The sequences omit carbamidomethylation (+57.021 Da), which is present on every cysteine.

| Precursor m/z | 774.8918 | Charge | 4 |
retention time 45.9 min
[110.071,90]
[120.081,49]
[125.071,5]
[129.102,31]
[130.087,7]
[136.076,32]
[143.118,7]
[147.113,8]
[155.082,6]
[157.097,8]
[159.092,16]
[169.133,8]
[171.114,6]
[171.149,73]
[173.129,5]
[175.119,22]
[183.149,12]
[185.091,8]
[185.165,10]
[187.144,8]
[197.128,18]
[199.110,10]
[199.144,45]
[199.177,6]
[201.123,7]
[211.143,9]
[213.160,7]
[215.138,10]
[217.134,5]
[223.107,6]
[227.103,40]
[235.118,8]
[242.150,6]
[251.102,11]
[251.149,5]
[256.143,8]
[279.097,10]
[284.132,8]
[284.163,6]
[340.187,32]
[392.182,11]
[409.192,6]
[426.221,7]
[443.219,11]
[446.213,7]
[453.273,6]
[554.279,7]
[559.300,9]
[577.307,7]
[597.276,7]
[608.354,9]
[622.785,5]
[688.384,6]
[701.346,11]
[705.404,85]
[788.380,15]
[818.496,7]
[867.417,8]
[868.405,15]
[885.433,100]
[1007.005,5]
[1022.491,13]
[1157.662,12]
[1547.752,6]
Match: VVLTSPWEGDERGFLGIAFHPSFQHNR
Assignment confidence: high, 90%
Formula: C142H206N40O39
Error: +0.5 ppm
Intensity explained: 57%
Bond coverage: 9 of 26
Marked peaks:
110.07  imm. H
120.08  imm. F
143.12  internal-LG-CO
157.10  internal-SP-CO
159.09  imm. W
171.11  internal-LG
171.15  a2
175.12  y1
185.09  internal-SP
185.17  internal-VL-CO
187.14  internal-LT-CO
197.13  internal-LT-H2O
199.14  b2
213.16  internal-VL
215.14  internal-LT
235.12  internal-HP
242.15  internal-GIA
409.19  y3-NH3
426.22  y3
443.22  y7^2+
554.28  y4
597.28  internal-PSFQH
701.35  y5
788.38  y6
867.42  y7-H2O
868.41  y7-NH3
885.43  y7
1007.01  y17^2+
1022.49  y8

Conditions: Fragmented using HCD. Material: synthetic peptides.